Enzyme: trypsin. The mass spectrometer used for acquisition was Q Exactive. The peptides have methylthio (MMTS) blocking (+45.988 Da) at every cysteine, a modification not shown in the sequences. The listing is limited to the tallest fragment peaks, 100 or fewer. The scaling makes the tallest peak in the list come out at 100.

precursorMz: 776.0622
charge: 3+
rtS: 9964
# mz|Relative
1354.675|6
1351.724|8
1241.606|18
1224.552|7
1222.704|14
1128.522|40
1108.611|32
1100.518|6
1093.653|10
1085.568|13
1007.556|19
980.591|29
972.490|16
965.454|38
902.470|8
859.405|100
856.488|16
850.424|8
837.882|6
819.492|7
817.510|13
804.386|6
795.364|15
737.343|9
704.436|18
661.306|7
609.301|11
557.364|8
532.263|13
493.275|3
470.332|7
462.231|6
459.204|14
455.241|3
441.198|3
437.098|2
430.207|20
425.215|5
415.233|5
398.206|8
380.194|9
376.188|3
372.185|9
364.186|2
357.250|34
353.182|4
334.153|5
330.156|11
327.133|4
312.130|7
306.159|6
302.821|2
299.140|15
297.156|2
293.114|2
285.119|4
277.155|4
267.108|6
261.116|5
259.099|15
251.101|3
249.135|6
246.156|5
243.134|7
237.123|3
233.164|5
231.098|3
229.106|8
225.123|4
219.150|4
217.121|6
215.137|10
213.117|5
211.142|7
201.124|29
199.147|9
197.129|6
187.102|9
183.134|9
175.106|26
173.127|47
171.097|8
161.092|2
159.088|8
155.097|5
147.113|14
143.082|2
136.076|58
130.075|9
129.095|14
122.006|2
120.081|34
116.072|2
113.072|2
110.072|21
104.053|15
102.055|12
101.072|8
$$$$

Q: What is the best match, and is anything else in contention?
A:
  EHLIDELDYILLPTEGWNR, near certain, 98%

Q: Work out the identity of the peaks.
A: 859.405 is y7; 136.076 is immonium Y; 1128.522 is b9; 965.454 is b8; 110.072 is immonium H; 430.207 is y7++; 1241.606 is b10; 972.490 is y8; 1085.568 is y9; 532.263 is y4; 102.055 is a1; 737.343 is b6; 380.194 is b3; 850.424 is b7; 661.306 is y5; 267.108 is b2; 1100.518 is a9; 1354.675 is b11; 493.275 is b4

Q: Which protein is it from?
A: Ubiquitin carboxyl-terminal hydrolase 15 (USP15, A0A8V0YAP8), residues 81 to 99 (not unique: other genes encoding it, 1).

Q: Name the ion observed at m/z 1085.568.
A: Ion: y9. m/z: 1085.568. Corresponds to the last 9 residues (LLPTEGWNR), charge 1+.

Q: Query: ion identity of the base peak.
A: That peak, m/z 859.405, is y7: the last 7 residues (PTEGWNR), charge 1+.